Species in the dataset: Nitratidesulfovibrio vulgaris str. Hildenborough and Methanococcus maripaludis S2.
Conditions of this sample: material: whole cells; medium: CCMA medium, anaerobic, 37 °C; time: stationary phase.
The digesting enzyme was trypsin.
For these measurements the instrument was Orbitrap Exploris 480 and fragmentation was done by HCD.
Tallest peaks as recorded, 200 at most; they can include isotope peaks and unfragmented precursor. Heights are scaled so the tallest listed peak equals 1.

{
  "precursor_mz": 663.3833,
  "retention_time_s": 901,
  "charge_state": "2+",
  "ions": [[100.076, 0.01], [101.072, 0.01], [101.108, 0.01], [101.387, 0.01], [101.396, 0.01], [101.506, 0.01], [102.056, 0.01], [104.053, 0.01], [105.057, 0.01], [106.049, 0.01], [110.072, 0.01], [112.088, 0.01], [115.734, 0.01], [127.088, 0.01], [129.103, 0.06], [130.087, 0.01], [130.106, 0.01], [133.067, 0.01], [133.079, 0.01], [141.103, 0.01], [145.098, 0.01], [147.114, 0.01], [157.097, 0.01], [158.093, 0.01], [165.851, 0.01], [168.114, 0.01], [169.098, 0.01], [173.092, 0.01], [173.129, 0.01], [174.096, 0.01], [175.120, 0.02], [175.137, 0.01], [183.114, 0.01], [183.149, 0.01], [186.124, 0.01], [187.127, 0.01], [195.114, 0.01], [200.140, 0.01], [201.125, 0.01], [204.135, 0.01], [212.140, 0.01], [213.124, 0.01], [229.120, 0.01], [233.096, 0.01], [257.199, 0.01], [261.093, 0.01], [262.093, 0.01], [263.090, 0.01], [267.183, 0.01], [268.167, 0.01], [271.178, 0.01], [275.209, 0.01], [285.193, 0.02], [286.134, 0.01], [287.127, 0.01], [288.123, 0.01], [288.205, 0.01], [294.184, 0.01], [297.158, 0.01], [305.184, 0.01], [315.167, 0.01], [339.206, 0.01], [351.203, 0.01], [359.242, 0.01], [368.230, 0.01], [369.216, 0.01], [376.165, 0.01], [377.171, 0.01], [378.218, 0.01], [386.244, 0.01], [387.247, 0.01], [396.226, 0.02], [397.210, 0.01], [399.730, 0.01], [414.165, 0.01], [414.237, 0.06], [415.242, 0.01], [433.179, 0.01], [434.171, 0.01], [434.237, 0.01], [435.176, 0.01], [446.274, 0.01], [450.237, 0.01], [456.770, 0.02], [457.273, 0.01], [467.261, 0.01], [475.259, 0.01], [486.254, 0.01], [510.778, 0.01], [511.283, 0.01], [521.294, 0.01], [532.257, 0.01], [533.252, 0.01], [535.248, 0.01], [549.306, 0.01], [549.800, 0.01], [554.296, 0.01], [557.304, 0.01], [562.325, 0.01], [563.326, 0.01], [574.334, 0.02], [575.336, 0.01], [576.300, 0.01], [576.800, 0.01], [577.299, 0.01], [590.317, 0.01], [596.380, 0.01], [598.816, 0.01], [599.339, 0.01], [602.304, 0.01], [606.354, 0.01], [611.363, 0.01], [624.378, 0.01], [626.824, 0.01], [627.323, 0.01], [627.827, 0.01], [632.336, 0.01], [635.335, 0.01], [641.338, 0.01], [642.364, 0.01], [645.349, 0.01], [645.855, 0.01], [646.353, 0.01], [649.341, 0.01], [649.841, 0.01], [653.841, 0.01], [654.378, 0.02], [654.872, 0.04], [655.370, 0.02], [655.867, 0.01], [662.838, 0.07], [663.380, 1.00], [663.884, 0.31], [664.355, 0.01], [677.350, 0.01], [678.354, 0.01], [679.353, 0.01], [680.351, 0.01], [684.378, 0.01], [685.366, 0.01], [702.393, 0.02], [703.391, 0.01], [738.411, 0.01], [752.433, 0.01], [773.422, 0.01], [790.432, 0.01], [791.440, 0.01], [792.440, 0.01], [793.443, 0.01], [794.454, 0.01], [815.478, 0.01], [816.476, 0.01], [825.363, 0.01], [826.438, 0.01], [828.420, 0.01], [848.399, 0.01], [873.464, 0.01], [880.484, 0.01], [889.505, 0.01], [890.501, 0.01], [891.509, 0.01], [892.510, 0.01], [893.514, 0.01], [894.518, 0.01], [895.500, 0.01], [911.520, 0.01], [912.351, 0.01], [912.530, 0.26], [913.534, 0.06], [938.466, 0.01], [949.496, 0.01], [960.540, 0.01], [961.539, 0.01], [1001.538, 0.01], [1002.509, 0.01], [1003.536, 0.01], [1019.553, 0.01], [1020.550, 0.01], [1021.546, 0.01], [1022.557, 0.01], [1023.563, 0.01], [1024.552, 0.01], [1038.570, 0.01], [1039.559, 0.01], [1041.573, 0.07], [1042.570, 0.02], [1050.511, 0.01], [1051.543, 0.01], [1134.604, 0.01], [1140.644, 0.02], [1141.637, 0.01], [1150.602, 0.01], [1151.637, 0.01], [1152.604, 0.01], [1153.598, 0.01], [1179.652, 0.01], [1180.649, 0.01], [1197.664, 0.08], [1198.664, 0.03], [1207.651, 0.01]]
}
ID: KGVEPLQQSALR
Confidence: 0.99
Elemental formula: C57H100N18O18 | Calculated mass: 1324.7463 Da | Explained intensity: 82% | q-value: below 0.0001 | Observed mass: 1324.752 Da
Interpreted peaks: 175.120 -> y1, 288.205 -> y2, 359.242 -> y3, 446.274 -> y4, 574.334 -> y5, 702.393 -> y6, 815.478 -> y7, 912.530 -> y8, 456.770 -> y8++, 1041.573 -> y9, 521.294 -> y9++, 1140.644 -> y10, 1197.664 -> y11, 599.339 -> y11++, 186.124 -> b2, 285.193 -> b3, 414.237 -> b4, 624.378 -> b6, 752.433 -> b7, 1038.570 -> b10, 1151.637 -> b11, 158.093 -> y1-NH3, 271.178 -> y2-NH3, 557.304 -> y5-NH3, 684.378 -> y6-H2O, 685.366 -> y6-NH3, 399.730 -> y7-NH3++, 894.518 -> y8-H2O, 895.500 -> y8-NH3, 1023.563 -> y9-H2O, 1024.552 -> y9-NH3, 1179.652 -> y11-H2O, 168.114 -> b2-H2O, 169.098 -> b2-NH3, 267.183 -> b3-H2O, 268.167 -> b3-NH3, 396.226 -> b4-H2O, 397.210 -> b4-NH3, 475.259 -> b9-H2O++, 1020.550 -> b10-H2O, 510.778 -> b10-H2O++, 101.108 -> a1, 257.199 -> a3, 386.244 -> a4, 596.380 -> a6, 654.378 -> prec-H2O++, 654.872 -> prec-NH3++, 663.380 -> prec++, 129.103 -> internal GV-CO, 157.097 -> internal GV, 201.125 -> internal VE-CO, 229.120 -> internal VE, 339.206 -> internal PLQ, 467.261 -> internal PLQQ, 554.296 -> internal PLQQS, 101.072 -> Q immonium, 102.056 -> E immonium, 112.088 -> R-NH3 immonium, 130.106 -> internal GV-CO isotope, 187.127 -> b2 isotope, 387.247 -> a4 isotope, 415.242 -> b4 isotope, 457.273 -> y8++ isotope, 575.336 -> y5 isotope, 655.370 -> prec-NH3++ isotope, 655.867 -> prec-NH3++ 2nd isotope, 663.884 -> prec++ isotope, 703.391 -> y6 isotope, 816.476 -> y7 isotope, 913.534 -> y8 isotope, 1021.546 -> b10-H2O isotope, 1022.557 -> b10-H2O 2nd isotope, 1042.570 -> y9 isotope, 1180.649 -> y11-H2O isotope, 1198.664 -> y11 isotope